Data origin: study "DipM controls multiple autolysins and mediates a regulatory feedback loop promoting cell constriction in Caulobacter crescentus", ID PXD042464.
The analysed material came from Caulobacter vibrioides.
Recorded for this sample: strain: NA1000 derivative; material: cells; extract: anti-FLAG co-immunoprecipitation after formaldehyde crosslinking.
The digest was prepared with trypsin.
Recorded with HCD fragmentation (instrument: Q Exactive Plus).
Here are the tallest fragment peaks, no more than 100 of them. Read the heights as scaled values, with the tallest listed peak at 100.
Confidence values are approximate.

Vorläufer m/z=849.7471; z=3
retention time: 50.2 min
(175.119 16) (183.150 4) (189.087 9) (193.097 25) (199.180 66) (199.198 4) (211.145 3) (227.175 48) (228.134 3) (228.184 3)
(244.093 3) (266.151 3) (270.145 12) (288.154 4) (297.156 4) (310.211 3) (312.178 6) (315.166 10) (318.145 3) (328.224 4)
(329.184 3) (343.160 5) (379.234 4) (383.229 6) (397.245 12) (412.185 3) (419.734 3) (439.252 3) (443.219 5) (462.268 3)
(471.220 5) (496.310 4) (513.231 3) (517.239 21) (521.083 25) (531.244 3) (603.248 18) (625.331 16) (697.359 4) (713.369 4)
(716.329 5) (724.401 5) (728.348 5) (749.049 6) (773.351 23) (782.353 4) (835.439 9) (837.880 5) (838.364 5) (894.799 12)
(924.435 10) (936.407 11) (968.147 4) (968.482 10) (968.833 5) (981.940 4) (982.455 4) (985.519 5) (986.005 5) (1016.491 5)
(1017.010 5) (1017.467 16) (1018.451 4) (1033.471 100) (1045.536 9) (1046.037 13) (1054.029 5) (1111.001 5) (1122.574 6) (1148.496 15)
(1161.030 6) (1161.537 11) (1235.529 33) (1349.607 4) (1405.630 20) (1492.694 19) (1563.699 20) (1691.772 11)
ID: LLTSVADGVQASGLSDPYGLC[Carbamidomethyl]MHR, 99%
PTMs: carbamidomethylation on C21
Molecular formula: C108H175N31O36S2
Calculated mass: 2546.2257 Da
Precursor error: -2.5 ppm
Bond coverage: 18 of 23
From protein: Myo-inositol-hexaphosphate 3-phosphohydrolase (CCNA_01353, A0A0H3C7P7)
Taxon: Caulobacter vibrioides
Observed mass: 2546.219 Da
Stretches of unproven order: S4-V5, G8-V9, A11-S12, G13-L14
Annotated peaks: 175.119 is y1 | 312.178 is y2 | 443.219 is y3 | 603.248 is y4 | 716.329 is y5 | 773.351 is y6 | 936.407 is y7 | 1033.471 is y8 | 517.239 is y8++ | 1148.496 is y9 | 1235.529 is y10 | 1405.630 is y12 | 1563.699 is y14 | 782.353 is y14++ | 1691.772 is y15 | 924.435 is y17++ | 981.940 is y18++ | 1017.467 is y19++ | 1161.030 is y22++ | 227.175 is b2 | 328.224 is b3 | 837.880 is y15-NH3++ | 310.211 is b3-H2O | 397.245 is b4-H2O | 496.310 is b5-H2O | 199.180 is a2 | 189.087 is TS internal | 228.134 is VQ internal | 244.093 is ADG internal | 270.145 is TSV-H2O internal | 288.154 is TSV internal | 318.145 is PYG internal | 329.184 is ASGL internal | 343.160 is VADG internal | 1161.537 is y22++ 13C